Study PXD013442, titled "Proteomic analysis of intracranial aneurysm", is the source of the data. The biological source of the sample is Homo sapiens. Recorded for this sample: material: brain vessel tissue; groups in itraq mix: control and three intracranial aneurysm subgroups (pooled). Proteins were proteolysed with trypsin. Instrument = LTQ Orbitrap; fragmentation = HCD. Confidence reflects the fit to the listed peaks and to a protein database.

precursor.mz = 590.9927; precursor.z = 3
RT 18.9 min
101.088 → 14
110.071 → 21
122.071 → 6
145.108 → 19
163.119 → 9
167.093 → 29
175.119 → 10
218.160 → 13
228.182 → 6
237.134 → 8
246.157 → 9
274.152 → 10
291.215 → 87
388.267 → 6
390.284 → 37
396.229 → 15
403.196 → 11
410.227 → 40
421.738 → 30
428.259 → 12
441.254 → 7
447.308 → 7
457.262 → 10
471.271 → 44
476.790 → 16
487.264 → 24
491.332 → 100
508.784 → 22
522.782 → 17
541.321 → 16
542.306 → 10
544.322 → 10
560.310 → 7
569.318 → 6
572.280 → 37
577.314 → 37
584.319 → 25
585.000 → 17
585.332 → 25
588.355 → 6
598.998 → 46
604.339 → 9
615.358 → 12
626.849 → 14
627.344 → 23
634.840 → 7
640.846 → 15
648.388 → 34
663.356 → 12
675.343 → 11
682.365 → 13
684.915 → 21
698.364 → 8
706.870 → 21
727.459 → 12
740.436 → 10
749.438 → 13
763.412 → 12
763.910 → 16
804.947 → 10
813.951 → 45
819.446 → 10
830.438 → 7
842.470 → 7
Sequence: (itraq4)-TLSGTPEVH(cam)SNK(itraq4)R (confidence 0.90)
Formula: C69[13C]6H127N23[15N]2O24; Error: -3.7 ppm; Cleavages seen: 9 of 12; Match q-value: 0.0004; Protein's organism: Homo sapiens; Neutral mass: 1769.956 Da; Residues the ladder does not order: P6-E7, S10-K12
What each peak is:
101.088 → 14 = none
110.071 → 21 = immonium H
122.071 → 6 = none
145.108 → 19 = intact tag
163.119 → 9 = none
167.093 → 29 = none
175.119 → 10 = y1
218.160 → 13 = a1
228.182 → 6 = none
237.134 → 8 = none
246.157 → 9 = b1
274.152 → 10 = none
291.215 → 87 = none
388.267 → 6 = none
390.284 → 37 = none
396.229 → 15 = none
403.196 → 11 = none
410.227 → 40 = none
421.738 → 30 = y5++
428.259 → 12 = b3-H2O
441.254 → 7 = none
447.308 → 7 = none
457.262 → 10 = none
471.271 → 44 = y6++
476.790 → 16 = none
487.264 → 24 = none
491.332 → 100 = none
508.784 → 22 = none
522.782 → 17 = none
541.321 → 16 = none
542.306 → 10 = none
544.322 → 10 = none
560.310 → 7 = none
569.318 → 6 = none
572.280 → 37 = none
577.314 → 37 = none
584.319 → 25 = y8++
585.000 → 17 = none
585.332 → 25 = none
588.355 → 6 = none
598.998 → 46 = none
604.339 → 9 = b5
615.358 → 12 = none
626.849 → 14 = none
627.344 → 23 = none
634.840 → 7 = y9++
640.846 → 15 = none
648.388 → 34 = y4
663.356 → 12 = y10++
675.343 → 11 = none
682.365 → 13 = none
684.915 → 21 = none
698.364 → 8 = y11-NH3++
706.870 → 21 = y11++
727.459 → 12 = none
740.436 → 10 = none
749.438 → 13 = none
763.412 → 12 = y12++
763.910 → 16 = y12++ isotope
804.947 → 10 = none
813.951 → 45 = none
819.446 → 10 = none
830.438 → 7 = b7
842.470 → 7 = y5